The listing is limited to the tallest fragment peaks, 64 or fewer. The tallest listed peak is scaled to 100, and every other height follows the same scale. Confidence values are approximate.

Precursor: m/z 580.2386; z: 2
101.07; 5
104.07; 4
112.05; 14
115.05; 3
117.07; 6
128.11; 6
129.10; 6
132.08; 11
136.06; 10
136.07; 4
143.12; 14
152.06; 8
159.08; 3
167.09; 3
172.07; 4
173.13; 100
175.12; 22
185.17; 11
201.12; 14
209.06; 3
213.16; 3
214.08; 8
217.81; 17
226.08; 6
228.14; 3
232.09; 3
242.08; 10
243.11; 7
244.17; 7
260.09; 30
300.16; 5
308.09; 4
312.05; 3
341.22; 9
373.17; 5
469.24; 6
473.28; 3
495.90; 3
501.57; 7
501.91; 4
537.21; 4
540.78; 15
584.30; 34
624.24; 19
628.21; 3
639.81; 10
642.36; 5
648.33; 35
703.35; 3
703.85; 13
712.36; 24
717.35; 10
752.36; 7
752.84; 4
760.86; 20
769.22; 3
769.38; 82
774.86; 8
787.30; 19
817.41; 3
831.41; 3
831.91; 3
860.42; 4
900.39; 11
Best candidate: (cam)-SDLYSSC(cam)DR - 55%; or SD(cam)LYSSC(cam)DR - 20%; or something unlisted - 25%
These differ only in where the modification sits.
Precursor neutral mass: 1158.463 Da
Assigned peaks (best match): {"a1": 117.07, "imm Y": 136.07, "y1": 175.12, "a2": 232.09, "b2-H2O": 242.08, "b2": 260.09, "b3": 373.17, "y4": 537.21, "y5": 624.24, "y6": 787.30, "y7": 900.39}

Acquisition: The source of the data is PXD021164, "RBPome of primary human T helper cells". The sample was obtained from Homo sapiens. The sample: material: CD4+ T helper cells (TH0 culture); treatment: UV crosslinking; extract: oligo-dT RNA interactome capture eluate, RNase treated. Digested with trypsin. MS/MS on Q Exactive HF, fragmentation by HCD.